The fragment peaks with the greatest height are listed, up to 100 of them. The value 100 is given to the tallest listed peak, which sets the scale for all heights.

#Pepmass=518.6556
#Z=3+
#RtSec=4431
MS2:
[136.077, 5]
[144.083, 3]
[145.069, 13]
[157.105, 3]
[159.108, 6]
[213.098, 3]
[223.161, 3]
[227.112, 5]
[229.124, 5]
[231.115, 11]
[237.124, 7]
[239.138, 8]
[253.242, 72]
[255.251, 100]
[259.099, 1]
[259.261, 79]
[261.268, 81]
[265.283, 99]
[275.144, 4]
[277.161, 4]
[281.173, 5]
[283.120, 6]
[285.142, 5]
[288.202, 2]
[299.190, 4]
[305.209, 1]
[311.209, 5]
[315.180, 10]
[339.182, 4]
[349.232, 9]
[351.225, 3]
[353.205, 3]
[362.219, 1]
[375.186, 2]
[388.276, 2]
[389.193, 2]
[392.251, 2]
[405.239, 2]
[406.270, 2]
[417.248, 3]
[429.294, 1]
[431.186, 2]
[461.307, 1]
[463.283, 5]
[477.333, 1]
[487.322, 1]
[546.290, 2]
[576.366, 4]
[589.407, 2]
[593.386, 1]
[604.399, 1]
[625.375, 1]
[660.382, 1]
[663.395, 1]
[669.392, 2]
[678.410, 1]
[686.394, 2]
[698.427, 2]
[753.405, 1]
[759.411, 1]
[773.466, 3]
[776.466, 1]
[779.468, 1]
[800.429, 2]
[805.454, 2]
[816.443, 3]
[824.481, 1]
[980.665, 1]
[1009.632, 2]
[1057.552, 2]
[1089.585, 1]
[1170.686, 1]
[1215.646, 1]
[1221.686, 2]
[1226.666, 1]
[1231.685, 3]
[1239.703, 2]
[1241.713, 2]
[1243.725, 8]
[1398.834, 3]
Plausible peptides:
1. [TMTpro]-SALK[TMTpro]EELR, probability 0.90
Modified residues: a TMTpro tag on the N-terminus and a TMTpro tag on K4
Precursor mass error: +1.0 ppm
Intensity explained: 3%
Bonds covered: 6 of 7
Observed mass: 1552.945 Da
Assignments:
463.28 → b_2
576.37 → b_3
417.25 → y_3
392.25 → b_1
288.20 → y_2
546.29 → y_4
625.38 → b_6-17^2

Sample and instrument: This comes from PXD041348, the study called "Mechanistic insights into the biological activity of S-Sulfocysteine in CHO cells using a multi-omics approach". The sample under study is from Cricetulus griseus. Sample details: run type: fraction series; strain: CHO-K1 GS; material: cells; extract: tryptic peptides, high pH reversed-phase fraction; fraction: fraction 3. Peptides were generated by digestion with trypsin. Run on timsTOF Pro.